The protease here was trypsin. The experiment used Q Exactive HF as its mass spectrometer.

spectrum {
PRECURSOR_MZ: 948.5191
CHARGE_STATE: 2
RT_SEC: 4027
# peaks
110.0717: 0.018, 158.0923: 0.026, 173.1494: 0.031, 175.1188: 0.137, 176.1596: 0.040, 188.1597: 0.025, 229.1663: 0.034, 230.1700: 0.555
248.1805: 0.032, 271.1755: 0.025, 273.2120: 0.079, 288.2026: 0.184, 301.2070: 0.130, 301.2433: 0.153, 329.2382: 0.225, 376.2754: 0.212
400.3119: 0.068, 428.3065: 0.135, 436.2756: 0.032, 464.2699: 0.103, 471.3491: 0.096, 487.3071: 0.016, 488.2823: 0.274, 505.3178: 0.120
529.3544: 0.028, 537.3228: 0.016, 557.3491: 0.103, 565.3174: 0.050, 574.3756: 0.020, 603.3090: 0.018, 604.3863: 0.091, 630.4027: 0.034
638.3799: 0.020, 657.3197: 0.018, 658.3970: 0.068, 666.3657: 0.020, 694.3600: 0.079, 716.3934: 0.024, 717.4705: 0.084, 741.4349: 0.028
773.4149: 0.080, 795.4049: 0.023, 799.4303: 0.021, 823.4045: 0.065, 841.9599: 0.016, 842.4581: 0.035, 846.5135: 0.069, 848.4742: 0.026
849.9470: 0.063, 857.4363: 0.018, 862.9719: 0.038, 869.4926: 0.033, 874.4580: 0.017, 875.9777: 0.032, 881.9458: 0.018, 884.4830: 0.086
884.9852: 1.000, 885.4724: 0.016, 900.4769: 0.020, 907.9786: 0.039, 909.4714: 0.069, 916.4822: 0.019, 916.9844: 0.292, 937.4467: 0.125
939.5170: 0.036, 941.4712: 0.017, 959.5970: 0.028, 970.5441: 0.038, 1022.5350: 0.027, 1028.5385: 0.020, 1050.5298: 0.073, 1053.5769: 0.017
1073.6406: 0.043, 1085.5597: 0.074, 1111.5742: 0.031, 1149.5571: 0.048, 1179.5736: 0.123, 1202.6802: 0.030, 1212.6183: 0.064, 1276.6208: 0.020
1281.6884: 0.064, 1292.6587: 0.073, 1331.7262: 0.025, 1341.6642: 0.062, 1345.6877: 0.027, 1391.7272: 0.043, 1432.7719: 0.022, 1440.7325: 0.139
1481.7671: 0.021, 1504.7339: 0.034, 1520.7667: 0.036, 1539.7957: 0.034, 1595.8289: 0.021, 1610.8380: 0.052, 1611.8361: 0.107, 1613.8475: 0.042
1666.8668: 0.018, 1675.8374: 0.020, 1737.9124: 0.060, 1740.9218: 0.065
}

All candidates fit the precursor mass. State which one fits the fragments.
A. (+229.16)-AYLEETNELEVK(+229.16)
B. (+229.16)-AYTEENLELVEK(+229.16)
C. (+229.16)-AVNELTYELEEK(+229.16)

Option B.

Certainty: 99%
Marked peaks:
376.2754 y1+
505.3178 y2+
604.3863 y3+
717.4705 y4+
846.5135 y5+
959.5970 y6+
1073.6406 y7+
537.3228 y7++
1202.6802 y8+
1331.7262 y9+
666.3657 y9++
1432.7719 y10+
1595.8289 y11+
301.2070 b1+
464.2699 b2+
565.3174 b3+
694.3600 b4+
823.4045 b5+
937.4467 b6+
1050.5298 b7+
1179.5736 b8+
1292.6587 b9+
1391.7272 b10+
1520.7667 b11+
487.3071 y2-H2O+
273.2120 a1+
436.2756 a2+
795.4049 a5+
1022.5350 a7+
939.5170 prec-H2O++
230.1700 whole tag
Probably mixed in: (+229.16)-VVETM(+15.99)QTM(+15.99)LDAEIR, 2+, precursor 948.98. Ions: y1+ 175.1188, y2+ 288.2026, b2+ 428.3065, y4+ 488.2823, b3+ 557.3491, y5+ 603.3090, b4+ 658.3970, y6+ 716.3934